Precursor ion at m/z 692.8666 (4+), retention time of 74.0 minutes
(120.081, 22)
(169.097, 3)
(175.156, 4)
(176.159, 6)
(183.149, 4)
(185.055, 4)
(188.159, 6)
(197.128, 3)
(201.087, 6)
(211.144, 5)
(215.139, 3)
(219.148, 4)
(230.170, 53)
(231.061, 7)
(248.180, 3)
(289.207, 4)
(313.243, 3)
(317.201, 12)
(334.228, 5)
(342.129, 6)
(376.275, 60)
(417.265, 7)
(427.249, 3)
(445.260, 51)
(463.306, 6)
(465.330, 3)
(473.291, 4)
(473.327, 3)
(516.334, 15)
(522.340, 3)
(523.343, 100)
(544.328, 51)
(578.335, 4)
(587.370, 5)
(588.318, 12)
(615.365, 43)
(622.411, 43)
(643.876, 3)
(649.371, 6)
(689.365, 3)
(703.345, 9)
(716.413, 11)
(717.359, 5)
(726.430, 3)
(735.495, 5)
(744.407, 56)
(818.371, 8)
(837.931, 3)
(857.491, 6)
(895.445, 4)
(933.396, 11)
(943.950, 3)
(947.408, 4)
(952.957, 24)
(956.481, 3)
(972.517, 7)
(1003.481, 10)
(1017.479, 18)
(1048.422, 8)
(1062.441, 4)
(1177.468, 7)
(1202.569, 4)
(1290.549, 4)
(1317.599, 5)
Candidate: [+229.1629]-SQVAELN[+0.9840]DDDK[+229.1629]DDEIVFK[+229.1629] - almost certain, 99%
Modified residues: a TMT 6/10/11-plex tag on the N-terminus, deamidation on N7, a TMT 6/10/11-plex tag on K11 and a TMT 6/10/11-plex tag on K18; Calculated monoisotopic mass: 2767.4372 Da; Precursor mass error: +0.0 ppm; Bond coverage: 16 of 17; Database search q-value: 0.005; Taxon: Homo sapiens; Observed mass: 2767.437 Da; Order taken from the database: none
Assigned peaks: 120.08 [immonium F], 201.09 [int. AE], 230.17 [cleaved tag], 231.06 [int. N[+0.9840]D], 289.21 [a(1)], 317.20 [b(1)], 376.28 [y(1)], 417.27 [a(2)], 427.25 [b(2)-H2O], 445.26 [b(2)], 473.29 [int. DK[+229.1629]], 516.33 [a(3)], 523.34 [y(2)], 544.33 [b(3)], 587.37 [a(4)], 588.32 [int. DDK[+229.1629]], 615.37 [b(4)], 622.41 [y(3)], 703.35 [int. DDDK[+229.1629]], 716.41 [a(5)], 717.36 [int. K[+229.1629]DDE], 726.43 [y(8)²⁺], 735.50 [y(4)], 744.41 [b(5)], 837.93 [b(11)²⁺], 857.49 [b(6)], 895.45 [b(12)²⁺], 943.95 [b(13)-H2O²⁺], 952.96 [b(13)²⁺], 956.48 [y(12)²⁺], 972.52 [b(7)], 1017.48 [b(14)²⁺], 1202.57 [b(9)], 1317.60 [b(10)]

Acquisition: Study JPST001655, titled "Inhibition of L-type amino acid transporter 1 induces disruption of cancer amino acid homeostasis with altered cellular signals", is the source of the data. The specimen is from Homo sapiens. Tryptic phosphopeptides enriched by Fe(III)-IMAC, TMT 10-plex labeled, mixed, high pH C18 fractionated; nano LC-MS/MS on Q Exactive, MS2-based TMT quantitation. Sample conditions: material: biliary tract cancer cells; strain: KKU-213; time: 30 min; extract: Fe(III)-IMAC phosphopeptide enrichment. The protease used was trypsin. Instrument = Q Exactive.